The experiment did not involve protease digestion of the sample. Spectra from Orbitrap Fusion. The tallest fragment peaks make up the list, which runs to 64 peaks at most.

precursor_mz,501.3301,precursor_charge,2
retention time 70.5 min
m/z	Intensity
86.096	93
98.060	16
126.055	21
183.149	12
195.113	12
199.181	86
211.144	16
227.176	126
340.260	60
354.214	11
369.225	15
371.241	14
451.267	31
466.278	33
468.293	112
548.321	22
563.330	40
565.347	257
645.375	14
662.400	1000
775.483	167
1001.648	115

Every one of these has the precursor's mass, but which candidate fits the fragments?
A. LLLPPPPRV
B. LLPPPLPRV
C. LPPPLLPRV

A, which is LLLPPPPRV. Matched fragment ions of the b and y series: 7 for A, 3 for B and 2 for C.

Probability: 0.99
Interpreted peaks:
m/z 371.241: y3 +PRV
m/z 468.293: y4 +P
m/z 565.347: y5 +P
m/z 662.400: y6 +P
m/z 775.483: y7 +L
m/z 227.176: b2 +LL
m/z 340.260: b3 +L
m/z 354.214: y3-NH3
m/z 451.267: y4-NH3
m/z 548.321: y5-NH3
m/z 645.375: y6-NH3
m/z 199.181: a2
m/z 1001.648: prec
m/z 183.149: LP-CO internal
m/z 195.113: PP internal
m/z 211.144: LP internal
m/z 86.096: immonium L/I